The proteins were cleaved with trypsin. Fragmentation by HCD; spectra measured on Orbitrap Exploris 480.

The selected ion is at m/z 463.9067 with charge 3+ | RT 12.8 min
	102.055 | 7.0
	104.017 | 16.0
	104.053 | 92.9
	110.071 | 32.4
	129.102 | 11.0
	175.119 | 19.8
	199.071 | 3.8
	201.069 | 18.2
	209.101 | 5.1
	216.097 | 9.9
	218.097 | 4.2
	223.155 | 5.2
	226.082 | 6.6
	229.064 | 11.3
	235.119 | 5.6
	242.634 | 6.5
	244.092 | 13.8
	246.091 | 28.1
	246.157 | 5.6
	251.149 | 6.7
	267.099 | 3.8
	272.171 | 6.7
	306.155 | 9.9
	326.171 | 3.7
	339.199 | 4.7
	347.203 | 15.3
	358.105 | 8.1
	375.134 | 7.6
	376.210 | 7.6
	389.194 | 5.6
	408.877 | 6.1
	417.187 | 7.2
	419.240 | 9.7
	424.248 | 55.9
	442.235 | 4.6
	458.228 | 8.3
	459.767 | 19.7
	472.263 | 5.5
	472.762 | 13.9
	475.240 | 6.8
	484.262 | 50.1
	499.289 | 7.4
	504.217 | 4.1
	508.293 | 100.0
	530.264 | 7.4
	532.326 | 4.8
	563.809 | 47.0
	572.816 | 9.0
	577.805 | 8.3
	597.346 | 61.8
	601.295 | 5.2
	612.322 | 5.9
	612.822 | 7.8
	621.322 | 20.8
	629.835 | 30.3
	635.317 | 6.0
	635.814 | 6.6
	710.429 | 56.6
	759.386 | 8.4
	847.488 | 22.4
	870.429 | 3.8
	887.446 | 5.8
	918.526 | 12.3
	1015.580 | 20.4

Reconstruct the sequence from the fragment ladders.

The neutral mass is 1388.698 Da for the 3+ precursor at m/z 463.9067.

y ladder as read from the C-terminus, with water plus a proton (19.018) as the base:
y1 175.119: +156.101 = R
y2 246.157: +71.038 = A
y3 347.203: +101.046 = T
y4 484.262: +137.059 = H
y5 597.346: +113.084 = L/I
y6 710.429: +113.083 = L/I
y7 847.488: +137.059 = H
y8 918.526: +71.038 = A
y9 1015.580: +97.054 = P
Between the last y ion and the whole peptide (MH+): 374.13 = a gap that this step does not resolve

Series: b; read from: N-terminus; start: a proton (1.007):
b2 246.091: +245.084 = maybe M + N; order not shown
b3 375.134: +129.043 = E

The steps fix <gap 245.084>EPAHLLHTAR, where a mass stands for residues that they leave open. Leu and Ile weigh the same, so both are written L.

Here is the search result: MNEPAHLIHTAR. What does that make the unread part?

245.084 Da is MN, whose residues add up to 245.083.
The whole peptide comes to 1388.698 Da, against 1388.698 measured.

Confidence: 0.99
Marked peaks: 102.055 (immonium E), 104.053 (immonium M), 110.071 (immonium H), 175.119 (y1), 209.101 (int AH), 216.097 (int NE-CO), 218.097 (a2), 223.155 (int HL-CO), 226.082 (int NE-H2O), 229.064 (b2-NH3), 242.634 (y4++), 244.092 (int NE), 246.091 (b2), 246.157 (y2), 251.149 (int HL), 306.155 (int PAH), 339.199 (y9+++), 347.203 (y3), 358.105 (b3-NH3), 375.134 (b3), 419.240 (int PAHL), 424.248 (y7++), 458.228 (prec-NH3+++), 459.767 (y8++), 484.262 (y4), 499.289 (y9-H2O++), 508.293 (y9++), 532.326 (int PAHLI), 563.809 (y10-H2O++), 572.816 (y10++), 597.346 (y5), 621.322 (y11-NH3++), 629.835 (y11++), 710.429 (y6), 847.488 (y7), 918.526 (y8), 1015.580 (y9)